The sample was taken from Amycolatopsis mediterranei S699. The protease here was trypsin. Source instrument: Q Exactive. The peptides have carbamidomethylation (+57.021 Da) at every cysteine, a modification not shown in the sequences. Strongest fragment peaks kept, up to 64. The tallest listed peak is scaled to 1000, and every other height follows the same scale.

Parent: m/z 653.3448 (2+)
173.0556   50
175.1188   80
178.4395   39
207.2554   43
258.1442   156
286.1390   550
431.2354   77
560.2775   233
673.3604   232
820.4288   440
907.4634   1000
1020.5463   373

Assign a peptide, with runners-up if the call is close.
DGLLSFLEQQR [almost certain]

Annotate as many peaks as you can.
175.1188 [y1]; 431.2354 [y3]; 560.2775 [y4]; 673.3604 [y5]; 820.4288 [y6]; 907.4634 [y7]; 1020.5463 [y8]; 173.0556 [b2]; 286.1390 [b3]; 258.1442 [a3]

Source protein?
DinB family protein (RAM_06150, A0A9R0NSA8), residues 13 to 23.